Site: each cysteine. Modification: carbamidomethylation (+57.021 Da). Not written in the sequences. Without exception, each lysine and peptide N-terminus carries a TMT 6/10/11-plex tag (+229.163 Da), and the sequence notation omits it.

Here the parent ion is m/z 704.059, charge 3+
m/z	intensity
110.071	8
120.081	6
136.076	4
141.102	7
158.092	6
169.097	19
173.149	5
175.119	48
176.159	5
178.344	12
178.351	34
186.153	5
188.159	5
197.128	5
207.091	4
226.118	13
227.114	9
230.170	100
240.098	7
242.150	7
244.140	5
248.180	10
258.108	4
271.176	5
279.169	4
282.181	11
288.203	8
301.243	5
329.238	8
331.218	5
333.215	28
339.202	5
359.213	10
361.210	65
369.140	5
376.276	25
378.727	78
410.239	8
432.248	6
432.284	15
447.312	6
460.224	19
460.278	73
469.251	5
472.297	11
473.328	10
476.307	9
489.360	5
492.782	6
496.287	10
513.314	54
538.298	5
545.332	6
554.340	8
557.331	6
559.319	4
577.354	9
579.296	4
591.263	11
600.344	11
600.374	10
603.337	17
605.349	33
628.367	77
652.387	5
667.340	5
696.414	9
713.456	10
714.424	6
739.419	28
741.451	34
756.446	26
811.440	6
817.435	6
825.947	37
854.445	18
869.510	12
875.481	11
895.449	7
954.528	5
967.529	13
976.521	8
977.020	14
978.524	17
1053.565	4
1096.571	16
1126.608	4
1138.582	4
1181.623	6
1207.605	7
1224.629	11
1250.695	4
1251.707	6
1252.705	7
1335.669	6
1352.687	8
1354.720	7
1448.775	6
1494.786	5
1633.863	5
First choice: MVPALQQELDSRPQLR [confident]
Calculated monoisotopic mass: 2109.1567 Da
Intensity explained: 67%
Backbone bonds with an ion: 11 of 15
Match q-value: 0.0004
Protein: Isochorismatase domain-containing protein 2 (ISOC2, Q96AB3)
Protein's organism: Homo sapiens
Annotated peaks: 175.12: y1, 288.20: y2, 513.31: y4, 756.45: y6, 378.73: y6^2, 492.78: y8^2, 825.95: y14^2, 875.48: y15^2, 361.21: b1, 460.28: b2, 557.33: b3, 628.37: b4, 741.45: b5, 869.51: b6, 1126.61: b8, 1354.72: b10, 158.09: y1-17, 271.18: y2-17, 496.29: y4-17, 652.39: y5-17, 739.42: y6-17, 854.45: y7-17, 967.53: y8-17, 1096.57: y9-17, 1224.63: y10-17, 1352.69: y11-17, 1633.86: y14-17, 817.44: y14-17^2, 333.22: a1, 432.28: a2, 600.37: a4, 713.46: a5, 141.10: int. PA-28, 169.10: int. PA, 197.13: int. VP, 226.12: int. PQ, 240.10: int. QE-18, 242.15: int. LQ, 244.14: int. SR, 258.11: int. QE, 282.18: int. PAL, 339.20: int. PQL, 410.24: int. PALQ, 469.25: int. SRPQ, 538.30: int. PALQQ, 667.34: int. PALQQE, 230.17: tag ion

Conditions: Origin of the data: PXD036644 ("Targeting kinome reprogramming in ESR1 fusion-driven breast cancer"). Species in the dataset: Homo sapiens and Mus musculus. Conditions of this sample: material: patient-derived xenograft tumor; clinical group: ER-positive breast cancer; fraction: 05. The peptides come from proteins digested with trypsin. Acquisition: HCD on LTQ Orbitrap.